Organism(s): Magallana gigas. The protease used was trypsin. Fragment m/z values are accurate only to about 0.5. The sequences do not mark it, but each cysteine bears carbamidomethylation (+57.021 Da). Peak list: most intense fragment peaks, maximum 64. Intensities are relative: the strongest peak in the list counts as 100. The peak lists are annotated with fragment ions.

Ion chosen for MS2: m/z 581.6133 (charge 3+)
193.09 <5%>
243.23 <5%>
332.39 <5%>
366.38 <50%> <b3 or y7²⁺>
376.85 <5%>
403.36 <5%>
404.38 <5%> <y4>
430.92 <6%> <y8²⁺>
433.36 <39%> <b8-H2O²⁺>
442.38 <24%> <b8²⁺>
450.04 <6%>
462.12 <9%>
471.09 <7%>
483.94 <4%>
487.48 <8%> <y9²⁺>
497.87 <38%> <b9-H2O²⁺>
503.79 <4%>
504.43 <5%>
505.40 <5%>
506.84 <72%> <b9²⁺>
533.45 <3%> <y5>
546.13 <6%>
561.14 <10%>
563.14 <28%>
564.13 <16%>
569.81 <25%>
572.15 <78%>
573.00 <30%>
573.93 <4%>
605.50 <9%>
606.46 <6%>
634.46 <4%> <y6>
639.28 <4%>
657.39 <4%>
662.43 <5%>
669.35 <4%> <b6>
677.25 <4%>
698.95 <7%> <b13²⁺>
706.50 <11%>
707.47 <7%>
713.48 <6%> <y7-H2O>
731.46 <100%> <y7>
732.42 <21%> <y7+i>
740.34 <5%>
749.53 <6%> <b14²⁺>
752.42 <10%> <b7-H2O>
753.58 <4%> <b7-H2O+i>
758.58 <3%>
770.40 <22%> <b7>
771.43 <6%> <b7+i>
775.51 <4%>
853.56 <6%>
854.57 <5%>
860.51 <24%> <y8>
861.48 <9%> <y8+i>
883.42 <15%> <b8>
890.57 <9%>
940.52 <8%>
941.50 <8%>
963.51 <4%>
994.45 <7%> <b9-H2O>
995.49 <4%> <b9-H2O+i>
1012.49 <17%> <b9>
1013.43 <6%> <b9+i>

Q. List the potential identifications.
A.
1. HLDMDGTLEPTEGTVK (prob. 0.99)

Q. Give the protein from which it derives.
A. Annexin (CGI_10019493, K1RTF1), residues 216 to 231; it is shared, with other genes numbering 2.

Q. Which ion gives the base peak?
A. The peak at m/z 731.46 belongs to y7, i.e. the last 7 residues (PTEGTVK), charge 1+.